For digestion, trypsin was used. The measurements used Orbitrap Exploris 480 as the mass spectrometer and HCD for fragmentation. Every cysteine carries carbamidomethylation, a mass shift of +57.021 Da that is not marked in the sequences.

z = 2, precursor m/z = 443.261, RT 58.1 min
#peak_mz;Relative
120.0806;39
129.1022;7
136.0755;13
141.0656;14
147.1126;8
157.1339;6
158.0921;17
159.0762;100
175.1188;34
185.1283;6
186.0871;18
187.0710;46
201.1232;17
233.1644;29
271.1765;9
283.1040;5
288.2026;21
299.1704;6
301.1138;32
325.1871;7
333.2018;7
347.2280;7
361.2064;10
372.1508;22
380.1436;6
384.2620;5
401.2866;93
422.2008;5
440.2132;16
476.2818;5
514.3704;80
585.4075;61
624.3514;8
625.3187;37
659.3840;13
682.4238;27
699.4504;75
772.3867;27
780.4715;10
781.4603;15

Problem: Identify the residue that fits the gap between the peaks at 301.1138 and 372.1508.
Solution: The spacing of 71.0370 matches alanine (A), whose residue mass is 71.0371.

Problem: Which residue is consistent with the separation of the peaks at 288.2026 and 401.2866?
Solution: The two peaks differ by 113.0840; this matches leucine or isoleucine (L/I), residue mass 113.0841.

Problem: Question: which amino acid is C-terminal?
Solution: Arginine, R.

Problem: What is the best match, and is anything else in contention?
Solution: {"DANAIIIR": "99%"}

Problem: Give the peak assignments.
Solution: 157.1339 internal-AI-CO; 158.0921 y1-NH3; 159.0762 a2; 175.1188 y1; 185.1283 internal-AI; 186.0871 internal-AN; 187.0710 b2; 271.1765 y2-NH3; 283.1040 b3-H2O; 288.2026 y2; 299.1704 internal-NAI; 301.1138 b3; 372.1508 b4; 384.2620 y3-NH3; 401.2866 y3; 514.3704 y4; 585.4075 y5; 682.4238 y6-NH3; 699.4504 y6

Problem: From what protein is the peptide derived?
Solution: D-3-phosphoglycerate dehydrogenase (BT_1152, Q8A8L5, Bacteroides thetaiotaomicron), residues 48 to 55 (other genes whose proteins hold it: 7).

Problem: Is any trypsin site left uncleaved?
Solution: No.

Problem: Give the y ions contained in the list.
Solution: y1, y2, y3, y4, y5 and y6.

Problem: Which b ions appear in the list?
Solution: b2, b3 and b4.